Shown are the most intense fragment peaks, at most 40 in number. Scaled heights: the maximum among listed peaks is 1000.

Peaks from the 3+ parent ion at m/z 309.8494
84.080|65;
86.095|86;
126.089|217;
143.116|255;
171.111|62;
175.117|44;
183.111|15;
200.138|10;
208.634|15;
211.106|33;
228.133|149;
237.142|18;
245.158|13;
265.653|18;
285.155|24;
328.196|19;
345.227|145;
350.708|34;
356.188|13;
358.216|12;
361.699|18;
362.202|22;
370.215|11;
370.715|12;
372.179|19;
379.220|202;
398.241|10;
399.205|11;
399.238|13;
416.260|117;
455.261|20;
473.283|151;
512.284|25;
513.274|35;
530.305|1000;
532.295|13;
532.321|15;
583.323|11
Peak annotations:
* 175.117 = y1
* 473.283 = y4
* 237.142 = y4^2
* 530.305 = y5
* 265.653 = y5^2
* 285.155 = b3
* 398.241 = b4
* 455.261 = b5
* 513.274 = y5-17
* 143.116 = internal VA-28
* 171.111 = internal VA
* 86.095 = immonium L/I
First choice: NVALGNAIR
Confidence: very likely, 95%
Next best: none close
Mods: none
Formula: C39H70N14O12
Theoretical neutral mass: 926.5298 Da
Error: -3.7 ppm
Intensity explained: 58%
Protein match: Importin-4 (IPO4, Q8TEX9)
Protein positions: 256-264
Taxon: Homo sapiens
Residues whose order the peaks leave open: N1-A3, N6-I8

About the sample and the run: The biological material was derived from Homo sapiens. iPSC protein digest analysed without prefractionation on a two-meter monolithic silica C18 capillary column coupled to a TripleTOF 5600; data searched with ProteinPilot, X!Tandem and Comet against UniProt/Swiss-Prot human. Sample conditions: strain: 414C2 induced pluripotent stem cell line; material: cells. The proteins underwent trypsin digestion. Acquisition was done on TripleTOF 5600.